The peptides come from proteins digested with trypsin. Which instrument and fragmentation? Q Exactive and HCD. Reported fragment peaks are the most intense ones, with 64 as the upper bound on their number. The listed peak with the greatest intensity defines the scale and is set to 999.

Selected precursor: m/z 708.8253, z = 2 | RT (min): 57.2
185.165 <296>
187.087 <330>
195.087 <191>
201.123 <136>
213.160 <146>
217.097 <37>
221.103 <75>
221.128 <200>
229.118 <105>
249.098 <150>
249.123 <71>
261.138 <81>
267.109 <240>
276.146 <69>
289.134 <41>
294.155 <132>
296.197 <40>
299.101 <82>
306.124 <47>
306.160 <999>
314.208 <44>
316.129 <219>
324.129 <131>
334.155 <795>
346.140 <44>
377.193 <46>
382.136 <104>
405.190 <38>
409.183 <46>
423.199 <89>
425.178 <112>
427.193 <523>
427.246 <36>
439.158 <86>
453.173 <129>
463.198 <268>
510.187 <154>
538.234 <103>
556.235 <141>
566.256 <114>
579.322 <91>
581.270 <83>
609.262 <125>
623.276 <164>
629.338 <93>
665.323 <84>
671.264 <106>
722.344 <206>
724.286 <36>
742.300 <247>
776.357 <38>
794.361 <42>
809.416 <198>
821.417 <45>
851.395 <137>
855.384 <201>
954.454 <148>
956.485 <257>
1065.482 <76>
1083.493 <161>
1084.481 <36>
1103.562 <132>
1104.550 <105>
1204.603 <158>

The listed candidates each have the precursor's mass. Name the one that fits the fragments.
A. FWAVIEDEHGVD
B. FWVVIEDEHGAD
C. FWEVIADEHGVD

Answer: C (FWEVIADEHGVD). Count the b and y ions that match: 6 for A, 2 for B and 9 for C.

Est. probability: 99%
Ions assigned: int. HGV 294.155, a2 306.160, int. EHG 324.129, b2 334.155, int. DEH 382.136, y4-H2O 409.183, int. EHGV 423.199, y4 427.193, int. DEHG 439.158, int. ADEH 453.173, b3 463.198, y5 556.235, y6 671.264, y7-H2O 724.286, y7 742.300, y8 855.384, y9 954.454, y10-H2O 1065.482, y10 1083.493